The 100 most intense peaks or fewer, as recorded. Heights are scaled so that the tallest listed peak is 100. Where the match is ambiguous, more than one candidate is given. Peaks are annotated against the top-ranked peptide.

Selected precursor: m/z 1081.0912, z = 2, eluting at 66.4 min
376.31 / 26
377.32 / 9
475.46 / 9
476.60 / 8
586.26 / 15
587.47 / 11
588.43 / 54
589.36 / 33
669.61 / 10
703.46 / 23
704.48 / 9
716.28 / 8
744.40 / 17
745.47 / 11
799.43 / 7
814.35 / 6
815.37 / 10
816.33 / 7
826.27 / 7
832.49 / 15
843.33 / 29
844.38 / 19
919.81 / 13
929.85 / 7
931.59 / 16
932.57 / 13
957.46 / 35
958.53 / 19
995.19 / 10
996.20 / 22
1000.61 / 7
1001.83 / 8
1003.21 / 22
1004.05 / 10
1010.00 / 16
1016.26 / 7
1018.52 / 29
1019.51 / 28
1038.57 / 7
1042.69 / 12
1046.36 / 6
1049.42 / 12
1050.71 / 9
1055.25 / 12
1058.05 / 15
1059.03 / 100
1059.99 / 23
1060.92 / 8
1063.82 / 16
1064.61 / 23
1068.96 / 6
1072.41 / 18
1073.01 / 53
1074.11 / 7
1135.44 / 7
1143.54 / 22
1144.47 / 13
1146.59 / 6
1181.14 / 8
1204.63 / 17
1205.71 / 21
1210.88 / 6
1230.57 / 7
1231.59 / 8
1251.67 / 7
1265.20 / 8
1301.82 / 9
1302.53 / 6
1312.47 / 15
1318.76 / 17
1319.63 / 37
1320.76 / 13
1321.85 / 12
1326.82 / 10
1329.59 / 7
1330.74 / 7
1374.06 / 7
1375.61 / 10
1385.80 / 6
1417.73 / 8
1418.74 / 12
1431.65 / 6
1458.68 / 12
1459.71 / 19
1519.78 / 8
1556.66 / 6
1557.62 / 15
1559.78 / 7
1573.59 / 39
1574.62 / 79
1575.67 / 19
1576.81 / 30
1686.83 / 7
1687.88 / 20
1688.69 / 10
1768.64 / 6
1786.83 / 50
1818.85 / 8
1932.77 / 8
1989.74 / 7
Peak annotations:
- y1, 376.31
- y2, 475.46
- y3, 588.43
- y4, 703.46
- y5, 832.49
- y6, 931.59
- y7, 1018.52
- y8, 1204.63
- y9, 1318.76
- y10, 1417.73
- b3, 586.26
- b5, 744.40
- b6, 843.33
- b7, 957.46
- b8, 1143.54
- b9, 1230.57
- b10, 1329.59
- b11, 1458.68
- b12, 1573.59
- y7-H2O, 1000.61
- b6-NH3, 826.27
- b12-NH3, 1556.66
- a5, 716.28
- a6 or y5-NH3, 815.37
- parent-NH3^2, 1073.01
- y1 M+1, 377.32
- y4 M+1, 704.48
- b5 M+1, 745.47
- b6 M+1, 844.38
- b7 M+1, 958.53
- b8 M+1, 1144.47
- b10 M+1, 1330.74
Top candidate: (+229.16)-NNQGTVNWSVEDIVK(+229.16) [secure, 99%]
Mods: a TMT 6/10/11-plex tag on the N-terminus and a TMT 6/10/11-plex tag on K15 | Formula: C89[13C]8H155N23[15N]2O30 | Theoretical neutral mass: 2160.1581 Da | Precursor mass error: +4.5 ppm | Matched intensity: 36% | Cleavages seen: 11 of 14 | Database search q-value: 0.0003 | Source protein: Importin subunit alpha-1 (Kpna2, P52293) | Protein positions: 69-83 | Residues whose order the peaks leave open: N1-Q3, G4-T5

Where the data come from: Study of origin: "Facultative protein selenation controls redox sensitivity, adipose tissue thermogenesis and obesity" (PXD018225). The specimen is from Mus musculus. Protease for the digest: trypsin. Fragmentation was carried out by CID, with LTQ Orbitrap Velos as the instrument. MS2 resolution: low (0.5 m/z tolerance).